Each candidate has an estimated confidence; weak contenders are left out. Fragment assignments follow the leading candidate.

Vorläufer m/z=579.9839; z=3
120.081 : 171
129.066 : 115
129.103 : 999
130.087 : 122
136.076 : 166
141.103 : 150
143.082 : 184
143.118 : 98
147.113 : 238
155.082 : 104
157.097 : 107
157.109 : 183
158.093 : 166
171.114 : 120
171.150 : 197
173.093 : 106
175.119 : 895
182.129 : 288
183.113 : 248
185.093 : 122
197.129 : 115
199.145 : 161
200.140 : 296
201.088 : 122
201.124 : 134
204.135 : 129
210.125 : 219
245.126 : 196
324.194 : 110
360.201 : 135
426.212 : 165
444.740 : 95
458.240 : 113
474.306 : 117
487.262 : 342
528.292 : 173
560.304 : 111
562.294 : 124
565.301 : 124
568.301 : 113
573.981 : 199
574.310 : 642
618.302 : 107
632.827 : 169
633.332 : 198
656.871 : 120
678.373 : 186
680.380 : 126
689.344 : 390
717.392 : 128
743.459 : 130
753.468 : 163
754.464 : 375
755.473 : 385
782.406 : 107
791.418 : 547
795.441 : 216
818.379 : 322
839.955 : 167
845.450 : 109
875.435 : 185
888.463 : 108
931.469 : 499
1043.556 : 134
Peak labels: 175.119 y1 +R, 474.306 y4 +LVS, 717.392 y6 +NE, 845.450 y7 +Q, 1043.556 y9 +PT, 656.871 y11++ +RL, 791.418 y14++ +PGD, 426.212 b4, 568.301 b10++, 632.827 b11++ +E, 157.109 y1-H2O, 158.093 y1-NH3, 245.126 y2-NH3, 678.373 b6-NH3, 573.981 p-H2O+++, 574.310 p-NH3+++, 633.332 b11++ 13C
Possible peptides: {"RPGDRLPTQNELVSR": 0.99}
Chemical formula: C72H124N26O24 | Error: +1.0 ppm | Share of listed intensity explained: 31% | Backbone bonds with an ion: 8 of 14 | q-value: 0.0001 | Observed mass: 1736.930 Da

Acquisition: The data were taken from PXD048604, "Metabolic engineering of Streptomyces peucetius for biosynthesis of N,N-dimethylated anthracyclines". The sample was sourced from Streptomyces peucetius subsp. caesius. Peptides were produced with trypsin as the protease. How were the spectra acquired? On Q Exactive HF, using HCD.